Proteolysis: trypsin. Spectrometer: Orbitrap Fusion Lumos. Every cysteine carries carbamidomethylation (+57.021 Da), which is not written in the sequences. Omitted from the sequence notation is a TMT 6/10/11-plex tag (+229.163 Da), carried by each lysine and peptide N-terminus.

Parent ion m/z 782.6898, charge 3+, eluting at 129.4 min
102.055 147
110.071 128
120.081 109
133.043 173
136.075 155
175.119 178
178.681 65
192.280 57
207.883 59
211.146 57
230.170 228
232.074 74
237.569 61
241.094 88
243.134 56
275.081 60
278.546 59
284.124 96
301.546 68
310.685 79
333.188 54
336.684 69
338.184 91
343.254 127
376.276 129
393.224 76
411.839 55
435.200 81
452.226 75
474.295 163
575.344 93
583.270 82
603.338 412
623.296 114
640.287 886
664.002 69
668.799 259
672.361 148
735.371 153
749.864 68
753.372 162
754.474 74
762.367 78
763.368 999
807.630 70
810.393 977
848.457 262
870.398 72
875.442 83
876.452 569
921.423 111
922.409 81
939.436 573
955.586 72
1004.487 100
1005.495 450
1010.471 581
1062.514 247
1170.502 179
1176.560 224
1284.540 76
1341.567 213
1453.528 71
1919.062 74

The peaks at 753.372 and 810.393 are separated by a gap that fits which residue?
Gap of 57.021 observed, consistent with residue mass 57.021 for glycine (G).

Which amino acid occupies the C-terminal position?
The residue is arginine (R).

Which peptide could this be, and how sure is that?
LMECLEGNCAEGLGMNYR (confidence 99%)

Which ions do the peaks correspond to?
102.055: immonium E; 133.043: immonium C(cam); 136.075: immonium Y; 175.119: y1+; 230.170: intact tag; 232.074: internal CA; 243.134: internal LE; 275.081: internal NC; 338.184: y2+; 343.254: b1+; 435.200: y3-NH3+; 452.226: y3+; 474.295: b2+; 575.344: a3+; 583.270: y4+; 603.338: b3+; 640.287: y5+; 735.371: a4+; 753.372: y6+; 763.368: b4+; 810.393: y7+; 848.457: a5+; 876.452: b5+; 921.423: y8-H2O+; 922.409: y8-NH3+; 939.436: y8+; 1005.495: b6+; 1010.471: y9+; 1062.514: b7+; 1170.502: y10+; 1176.560: b8+; 1284.540: y11+; 1341.567: y12+

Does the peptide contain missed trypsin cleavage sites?
Missed sites: 0.

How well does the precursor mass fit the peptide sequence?
That is an error of 0.0 ppm, since the calculated m/z is 782.6898.